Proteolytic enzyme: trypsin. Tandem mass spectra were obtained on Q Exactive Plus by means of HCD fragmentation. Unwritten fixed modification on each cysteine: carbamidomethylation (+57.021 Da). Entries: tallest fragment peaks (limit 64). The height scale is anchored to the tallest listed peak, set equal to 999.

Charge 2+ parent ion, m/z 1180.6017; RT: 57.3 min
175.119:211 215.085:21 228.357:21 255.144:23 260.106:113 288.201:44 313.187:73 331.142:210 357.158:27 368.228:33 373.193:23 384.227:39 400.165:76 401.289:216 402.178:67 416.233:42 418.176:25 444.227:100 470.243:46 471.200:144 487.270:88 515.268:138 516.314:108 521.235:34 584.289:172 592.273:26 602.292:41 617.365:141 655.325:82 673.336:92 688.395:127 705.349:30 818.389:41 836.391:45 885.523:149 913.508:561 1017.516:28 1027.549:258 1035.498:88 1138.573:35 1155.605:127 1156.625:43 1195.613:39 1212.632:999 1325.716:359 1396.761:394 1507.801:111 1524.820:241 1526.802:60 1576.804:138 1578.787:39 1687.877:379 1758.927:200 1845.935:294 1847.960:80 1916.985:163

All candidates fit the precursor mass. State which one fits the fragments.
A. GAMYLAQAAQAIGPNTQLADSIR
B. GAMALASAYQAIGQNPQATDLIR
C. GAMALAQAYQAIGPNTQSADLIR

GAMALASAYQAIGQNPQATDLIR, candidate B. Matched ions (b and y): 4 for A, 25 for B and 11 for C.

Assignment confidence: 0.99
Fragment assignments:
175.12	y1 +R
288.20	y2 +I
401.29	y3 +L
516.31	y4 +D
617.37	y5 +T
688.40	y6 +A
913.51	y8 +PQ
1027.55	y9 +N
1155.61	y10 +Q
1212.63	y11 +G
1325.72	y12 +I
1396.76	y13 +A
1524.82	y14 +Q
1687.88	y15 +Y
1758.93	y16 +A
1845.94	y17 +S
1916.99	y18 +A
260.11	b3 +GAM
331.14	b4 +A
444.23	b5 +L
515.27	b6 +A
602.29	b7 +S
673.34	b8 +A
836.39	b9 +Y
1035.50	b11 +QA
1138.57	y10-17
1195.61	y11-17
1507.80	y14-17
584.29	b7-18
655.33	b8-18
818.39	b9-18
416.23	a5
487.27	a6
313.19	internal-QAI